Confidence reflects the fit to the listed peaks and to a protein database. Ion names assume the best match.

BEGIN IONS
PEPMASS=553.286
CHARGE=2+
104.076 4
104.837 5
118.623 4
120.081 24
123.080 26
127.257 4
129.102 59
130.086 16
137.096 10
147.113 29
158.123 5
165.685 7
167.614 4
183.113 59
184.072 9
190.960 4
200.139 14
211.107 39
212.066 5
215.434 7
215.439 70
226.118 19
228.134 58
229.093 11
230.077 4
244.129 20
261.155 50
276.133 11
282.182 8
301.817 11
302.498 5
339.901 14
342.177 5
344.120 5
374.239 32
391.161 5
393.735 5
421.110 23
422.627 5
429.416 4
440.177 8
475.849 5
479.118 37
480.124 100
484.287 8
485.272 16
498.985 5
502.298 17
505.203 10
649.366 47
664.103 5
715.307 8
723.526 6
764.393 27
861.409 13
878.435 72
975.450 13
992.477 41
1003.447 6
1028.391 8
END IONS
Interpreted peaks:
147.113  y1 +K
261.155  y2 +N
374.239  y3 +L
502.298  y4 +Q
649.366  y5 +F
764.393  y6 +D
878.435  y7 +N
992.477  y8 +N
228.134  b2 +LN
342.177  b3 +N
129.102  y1-H2O
130.086  y1-NH3
244.129  y2-NH3
484.287  y4-H2O
485.272  y4-NH3
861.409  y7-NH3
975.450  y8-NH3
211.107  b2-NH3
440.177  b4-NH3
715.307  b6-NH3
200.139  a2
229.093  int(NN)
230.077  int(ND)
276.133  int(FQ)
344.120  int(NND)
391.161  int(DFQ)
505.203  int(NDFQ)
120.081  imm F
Possible peptides: {"LNNDFQLNK": 0.99}
Modified residues: none
Monoisotopic mass: 1104.5564 Da
Explained intensity: 58%
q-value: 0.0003
Source protein: Slr2018 protein (slr2018, P73238)
Order taken from the database: none

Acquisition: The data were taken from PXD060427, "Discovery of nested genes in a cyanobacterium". Organism of origin: Synechocystis sp. PCC 6803. Sample details: strain: PCC 6803 wild type; material: cells; genotype: wild type carrying rhamnose-inducible FLAG-tagged protein plasmid; medium: CD medium, high-density cultivation; time: 24 h after rhamnose induction; extract: anti-FLAG co-immunoprecipitation eluate. The peptides come from proteins digested with trypsin. Acquisition instrument: Q Exactive HF. The peak lists were processed by MaxQuant, which moves fragments of known charge to their 1+ m/z.